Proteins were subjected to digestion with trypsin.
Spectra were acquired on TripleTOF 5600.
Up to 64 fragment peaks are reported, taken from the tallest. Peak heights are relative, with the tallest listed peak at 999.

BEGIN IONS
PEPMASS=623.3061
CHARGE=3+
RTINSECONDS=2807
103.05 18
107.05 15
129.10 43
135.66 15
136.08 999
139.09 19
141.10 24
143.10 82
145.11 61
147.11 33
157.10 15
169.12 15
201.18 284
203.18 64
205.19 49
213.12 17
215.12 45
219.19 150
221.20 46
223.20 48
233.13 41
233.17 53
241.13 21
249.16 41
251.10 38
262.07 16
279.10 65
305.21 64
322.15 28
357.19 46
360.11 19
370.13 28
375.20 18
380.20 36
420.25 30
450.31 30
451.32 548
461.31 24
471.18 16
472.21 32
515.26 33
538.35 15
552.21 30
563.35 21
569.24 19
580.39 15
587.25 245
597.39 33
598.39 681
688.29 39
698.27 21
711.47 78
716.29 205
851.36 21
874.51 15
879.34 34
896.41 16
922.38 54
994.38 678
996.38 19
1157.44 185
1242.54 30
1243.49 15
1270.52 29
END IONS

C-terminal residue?
It is lysine (K).

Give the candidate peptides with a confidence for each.
[Acetyl]-GTRDDEYDYLFK[iTRAQ8plex] - very high

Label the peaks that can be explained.
451.32 (y1 +K[iTRAQ8plex]), 598.39 (y2 +F), 711.47 (y3 +L), 357.19 (b3 +[Acetyl]-GTR), 472.21 (b4 +D), 587.25 (b5 +D), 716.29 (b6 +E), 879.34 (b7 +Y), 994.38 (b8 +D), 1157.44 (b9 +Y), 1270.52 (b10 +L), 698.27 (b6-H2O), 688.29 (a6), 251.10 (internal YD-CO), 279.10 (internal YD), 136.08 (immonium Y), 305.21 (tag ion)

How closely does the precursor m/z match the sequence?
The calculated m/z comes out at 623.3054, for an error of +1.2 ppm.

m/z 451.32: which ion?
m/z 451.32: y1, the last residue (K), charge 1+.

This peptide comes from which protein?
Ras-related protein Rab-11B (RAB11B, Q15907), residues 2 to 13 (other genes whose proteins hold it: 1).

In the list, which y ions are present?
y1, y2 and y3.